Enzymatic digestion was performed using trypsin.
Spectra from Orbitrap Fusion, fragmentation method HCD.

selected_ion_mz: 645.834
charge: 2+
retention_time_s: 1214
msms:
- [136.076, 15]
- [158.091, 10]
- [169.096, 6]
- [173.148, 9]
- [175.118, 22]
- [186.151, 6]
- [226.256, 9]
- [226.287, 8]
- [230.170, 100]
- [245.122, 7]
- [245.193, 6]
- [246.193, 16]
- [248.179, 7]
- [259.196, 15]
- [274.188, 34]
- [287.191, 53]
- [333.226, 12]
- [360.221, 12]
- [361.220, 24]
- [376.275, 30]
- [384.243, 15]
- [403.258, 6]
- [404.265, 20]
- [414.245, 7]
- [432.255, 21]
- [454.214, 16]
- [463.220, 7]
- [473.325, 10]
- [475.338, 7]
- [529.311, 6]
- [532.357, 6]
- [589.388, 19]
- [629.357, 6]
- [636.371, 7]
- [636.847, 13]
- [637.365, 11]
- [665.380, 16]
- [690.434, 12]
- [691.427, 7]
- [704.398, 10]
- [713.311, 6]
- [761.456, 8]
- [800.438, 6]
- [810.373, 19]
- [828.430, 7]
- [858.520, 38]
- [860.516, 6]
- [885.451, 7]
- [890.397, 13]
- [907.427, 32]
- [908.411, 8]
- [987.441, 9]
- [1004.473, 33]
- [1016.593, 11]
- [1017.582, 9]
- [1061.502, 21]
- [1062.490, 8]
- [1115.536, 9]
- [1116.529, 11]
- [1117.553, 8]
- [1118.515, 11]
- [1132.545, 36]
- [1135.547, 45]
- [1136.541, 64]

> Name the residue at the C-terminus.
Arginine, R.

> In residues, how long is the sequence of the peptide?
11 residues long.

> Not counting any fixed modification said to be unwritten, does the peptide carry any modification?
Yes, it is modified: a TMT 6/10/11-plex tag on the N-terminus.

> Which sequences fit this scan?
1) (+229.16)-GPPPSYGGSSR - confident

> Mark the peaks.
136.076 (Imm-Y), 158.091 (y1-NH3), 175.118 (y1), 230.170 (whole tag), 245.122 (y2-NH3), 259.196 (a1), 287.191 (b1), 384.243 (b2), 454.214 (y9++), 463.220 (y5), 665.380 (b5), 713.311 (y7), 810.373 (y8), 828.430 (b6), 885.451 (b7), 890.397 (y9-NH3), 907.427 (y9), 987.441 (y10-NH3), 1004.473 (y10), 1116.529 (b10)

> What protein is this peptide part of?
RNA-binding motif protein, X chromosome (RBMX, P38159), residues 299 to 309 (shared; other genes: 1).

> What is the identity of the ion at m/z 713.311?
Ion y7 is the peak at m/z 713.311: the last 7 residues (SYGGSSR), charge 1+.

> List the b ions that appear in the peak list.
b1, b2, b5, b6, b7 and b10.